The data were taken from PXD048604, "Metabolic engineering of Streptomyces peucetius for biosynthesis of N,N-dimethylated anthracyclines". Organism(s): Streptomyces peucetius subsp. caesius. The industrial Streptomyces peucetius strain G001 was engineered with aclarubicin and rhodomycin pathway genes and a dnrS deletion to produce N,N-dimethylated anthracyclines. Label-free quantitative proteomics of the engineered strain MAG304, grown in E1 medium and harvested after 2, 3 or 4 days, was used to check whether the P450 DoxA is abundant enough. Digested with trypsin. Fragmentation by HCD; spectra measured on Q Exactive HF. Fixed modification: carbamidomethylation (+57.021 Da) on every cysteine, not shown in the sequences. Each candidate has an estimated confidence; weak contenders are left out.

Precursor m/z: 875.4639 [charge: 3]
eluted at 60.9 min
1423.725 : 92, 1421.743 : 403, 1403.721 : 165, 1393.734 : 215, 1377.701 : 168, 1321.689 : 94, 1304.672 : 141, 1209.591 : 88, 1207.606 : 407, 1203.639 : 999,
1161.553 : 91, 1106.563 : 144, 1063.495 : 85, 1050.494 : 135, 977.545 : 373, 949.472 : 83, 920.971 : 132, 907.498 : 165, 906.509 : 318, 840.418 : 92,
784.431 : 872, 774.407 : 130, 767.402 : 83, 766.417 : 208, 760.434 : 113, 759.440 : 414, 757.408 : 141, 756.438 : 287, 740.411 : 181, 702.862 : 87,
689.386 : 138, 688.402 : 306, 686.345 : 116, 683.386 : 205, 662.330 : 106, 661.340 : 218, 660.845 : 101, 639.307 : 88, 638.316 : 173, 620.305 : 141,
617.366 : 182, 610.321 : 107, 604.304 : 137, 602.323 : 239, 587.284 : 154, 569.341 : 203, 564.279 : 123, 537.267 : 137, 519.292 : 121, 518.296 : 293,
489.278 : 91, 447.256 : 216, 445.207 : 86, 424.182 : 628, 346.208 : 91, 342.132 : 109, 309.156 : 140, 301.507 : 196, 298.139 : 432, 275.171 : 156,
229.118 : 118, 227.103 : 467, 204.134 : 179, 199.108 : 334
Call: ARDLINTPPNDLTPEAFAAVATAAGK - 99%
Chemical formula: C115H186N32O38 | Calculated monoisotopic mass: 2623.3606 Da | Precursor mass error: +3.5 ppm | Intensity explained: 75% | Bond coverage: 17 of 25 | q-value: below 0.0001
Marked peaks: y13 at 1203.639; b7 at 784.431; internal-PPND at 424.182; internal-PE at 227.103; internal-PEA at 298.139; y9 at 759.440; b11 at 1207.606; b13 at 1421.743; y11 at 977.545; internal-TP at 199.108; y10 at 906.509; y8 at 688.402; y6 at 518.296; a7 at 756.438; y13^2+ at 602.323; y5 at 447.256; b7-H2O at 766.417; b6 at 683.386; b5 at 569.341; y7 at 617.366; y2 at 204.134; internal-PPNDLT at 638.316; b13-H2O at 1403.721; y3 at 275.171; internal-PEAFAA at 587.284; y12 at 1106.563; y14 at 1304.672; internal-PPN at 309.156; b11^2+ at 604.304; internal-PPNDL at 537.267; y19^2+ at 920.971; internal-DL at 229.118; b12^2+ at 660.845; y4 at 346.208; y11^2+ at 489.278; b13-NH3^2+ at 702.862; internal-PEAF at 445.207; b7-NH3 at 767.402